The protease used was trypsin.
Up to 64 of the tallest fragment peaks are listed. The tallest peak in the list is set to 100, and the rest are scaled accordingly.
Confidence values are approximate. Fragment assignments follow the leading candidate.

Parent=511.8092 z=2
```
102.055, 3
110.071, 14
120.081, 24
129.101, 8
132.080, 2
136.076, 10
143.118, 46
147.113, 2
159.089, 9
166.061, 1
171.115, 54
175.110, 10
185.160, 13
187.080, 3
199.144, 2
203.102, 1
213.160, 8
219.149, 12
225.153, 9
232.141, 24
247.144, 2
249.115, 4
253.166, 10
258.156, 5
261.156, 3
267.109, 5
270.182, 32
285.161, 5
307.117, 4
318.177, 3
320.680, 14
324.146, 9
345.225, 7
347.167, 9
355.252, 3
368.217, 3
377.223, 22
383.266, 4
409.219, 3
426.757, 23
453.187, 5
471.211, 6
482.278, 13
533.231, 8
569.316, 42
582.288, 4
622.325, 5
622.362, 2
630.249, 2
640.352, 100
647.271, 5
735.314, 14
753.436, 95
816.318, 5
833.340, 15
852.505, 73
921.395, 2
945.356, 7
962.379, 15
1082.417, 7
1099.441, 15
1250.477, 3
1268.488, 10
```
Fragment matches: y2 = 232.14 | y3 = 345.23 | y5 = 569.32 | y5++ = 285.16 | y6 = 640.35 | y6++ = 320.68 | y7 = 753.44 | y7++ = 377.22 | y8 = 852.51 | y8++ = 426.76 | b2 = 171.12 | b3 = 270.18 | b4 = 383.27 | y7-H2O++ = 368.22 | a2 = 143.12 | internal VV = 199.14 | internal VL = 213.16 | internal LASH = 409.22 | H immonium = 110.07
Sequences that fit:
#1 AVVLASHLGR (99%)
Modifications: none | Theoretical neutral mass: 1021.6033 Da | Mass error: +0.6 ppm | Explained intensity: 65% | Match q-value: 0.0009 | Neutral mass: 1021.604 Da